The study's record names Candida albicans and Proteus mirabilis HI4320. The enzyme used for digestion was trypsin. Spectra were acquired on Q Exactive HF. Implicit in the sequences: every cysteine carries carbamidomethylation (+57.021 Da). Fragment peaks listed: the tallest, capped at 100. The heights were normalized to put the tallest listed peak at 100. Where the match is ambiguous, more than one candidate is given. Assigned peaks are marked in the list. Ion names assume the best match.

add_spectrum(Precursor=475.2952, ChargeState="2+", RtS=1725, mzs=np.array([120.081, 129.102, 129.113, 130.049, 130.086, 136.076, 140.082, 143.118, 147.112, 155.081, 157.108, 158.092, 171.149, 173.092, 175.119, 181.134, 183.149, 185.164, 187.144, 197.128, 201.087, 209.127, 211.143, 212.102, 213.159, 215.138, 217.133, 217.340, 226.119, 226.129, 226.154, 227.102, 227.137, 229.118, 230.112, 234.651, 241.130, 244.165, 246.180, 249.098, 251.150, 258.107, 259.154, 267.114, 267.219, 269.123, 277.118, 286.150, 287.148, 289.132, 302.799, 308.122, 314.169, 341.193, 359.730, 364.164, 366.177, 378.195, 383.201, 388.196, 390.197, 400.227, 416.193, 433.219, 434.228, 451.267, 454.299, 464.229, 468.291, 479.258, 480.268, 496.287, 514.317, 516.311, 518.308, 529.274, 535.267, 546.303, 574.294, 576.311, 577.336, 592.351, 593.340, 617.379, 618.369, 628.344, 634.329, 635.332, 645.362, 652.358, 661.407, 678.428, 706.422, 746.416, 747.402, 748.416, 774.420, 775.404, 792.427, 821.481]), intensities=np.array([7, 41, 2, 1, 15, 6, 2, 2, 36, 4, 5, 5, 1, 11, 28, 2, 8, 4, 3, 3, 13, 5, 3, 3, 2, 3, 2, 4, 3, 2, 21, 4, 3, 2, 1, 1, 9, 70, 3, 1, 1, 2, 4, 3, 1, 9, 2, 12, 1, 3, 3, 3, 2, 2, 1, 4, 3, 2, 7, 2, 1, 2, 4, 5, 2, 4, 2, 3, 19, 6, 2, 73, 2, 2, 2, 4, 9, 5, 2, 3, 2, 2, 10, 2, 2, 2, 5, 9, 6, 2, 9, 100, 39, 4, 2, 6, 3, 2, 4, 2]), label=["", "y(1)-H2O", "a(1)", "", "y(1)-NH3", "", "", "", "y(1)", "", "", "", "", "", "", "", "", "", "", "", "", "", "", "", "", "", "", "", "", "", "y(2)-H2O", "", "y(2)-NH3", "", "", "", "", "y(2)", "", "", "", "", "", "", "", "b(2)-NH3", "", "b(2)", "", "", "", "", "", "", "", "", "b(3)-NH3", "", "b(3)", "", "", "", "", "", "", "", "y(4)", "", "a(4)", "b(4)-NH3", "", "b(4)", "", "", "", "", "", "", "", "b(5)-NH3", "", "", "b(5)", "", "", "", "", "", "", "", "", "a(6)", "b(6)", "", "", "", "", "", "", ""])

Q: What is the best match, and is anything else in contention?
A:
1) REPLPLPK - 0.99